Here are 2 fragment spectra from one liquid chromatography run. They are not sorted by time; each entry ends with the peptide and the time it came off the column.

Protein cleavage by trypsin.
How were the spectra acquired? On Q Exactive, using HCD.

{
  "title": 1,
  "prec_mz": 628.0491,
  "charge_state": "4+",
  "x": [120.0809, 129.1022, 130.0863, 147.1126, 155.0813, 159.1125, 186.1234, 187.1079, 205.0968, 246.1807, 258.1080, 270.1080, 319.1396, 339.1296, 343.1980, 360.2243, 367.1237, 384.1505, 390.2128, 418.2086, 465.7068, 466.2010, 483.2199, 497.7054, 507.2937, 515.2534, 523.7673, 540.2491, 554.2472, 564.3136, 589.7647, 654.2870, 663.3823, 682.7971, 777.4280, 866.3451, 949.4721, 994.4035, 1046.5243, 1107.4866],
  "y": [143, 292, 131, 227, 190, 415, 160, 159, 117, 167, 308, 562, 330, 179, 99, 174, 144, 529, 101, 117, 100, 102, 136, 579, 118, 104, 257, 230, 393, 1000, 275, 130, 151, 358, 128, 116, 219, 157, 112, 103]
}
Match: SVEM[+15.9949]HHEQLAEGVPGDNVGFNVK - near certain, 98%
Assignments: F immonium 120.0809 | y1-H2O 129.1022 | y1-NH3 130.0863 | y1 147.1126 | internal-PG 155.0813 | a2 159.1125 | b2 187.1079 | internal-GF 205.0968 | y2 246.1807 | internal-EQ 258.1080 | internal-PGD 270.1080 | internal-GFN 319.1396 | y3-NH3 343.1980 | y3 360.2243 | internal-PGDN 384.1505 | internal-NVGF 418.2086 | internal-PGDNV 483.2199 | b8++ 497.7054 | y4 507.2937 | y10-NH3++ 515.2534 | y10++ 523.7673 | b9++ 554.2472 | y5 564.3136 | b10++ 589.7647 | b11++ 654.2870 | y6 663.3823 | b12++ 682.7971 | y7 777.4280 | b7 866.3451 | y9 949.4721 | b8 994.4035 | y10 1046.5243 | b9 1107.4866
Recorded at 39.9 min

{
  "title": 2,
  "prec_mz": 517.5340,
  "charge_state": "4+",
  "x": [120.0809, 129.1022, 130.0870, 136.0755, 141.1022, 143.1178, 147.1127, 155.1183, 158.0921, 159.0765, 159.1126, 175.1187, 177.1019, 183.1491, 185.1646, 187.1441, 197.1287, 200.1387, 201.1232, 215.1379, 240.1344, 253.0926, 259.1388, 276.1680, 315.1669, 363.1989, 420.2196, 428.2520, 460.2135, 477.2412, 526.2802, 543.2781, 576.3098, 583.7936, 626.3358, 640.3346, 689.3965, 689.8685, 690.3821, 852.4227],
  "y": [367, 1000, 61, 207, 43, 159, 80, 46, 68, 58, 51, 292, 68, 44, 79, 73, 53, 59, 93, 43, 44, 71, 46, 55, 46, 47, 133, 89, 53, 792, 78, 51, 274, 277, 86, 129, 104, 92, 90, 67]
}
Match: DAKIDKGSVHDIVLVGGSTR - near certain, 99%
Assignments: y1-NH3 158.0921 | a2 159.0765 | y1 175.1187 | internal-AK 200.1387 | internal-HD 253.0926 | y2-NH3 259.1388 | y2 276.1680 | b3 315.1669 | y3 363.1989 | y4 420.2196 | b4 428.2520 | y5-NH3 460.2135 | y5 477.2412 | b10++ 526.2802 | b5 543.2781 | y6 576.3098 | b11++ 583.7936 | b12++ 640.3346 | y7 689.3965 | b13++ 689.8685
Recorded at 73.3 min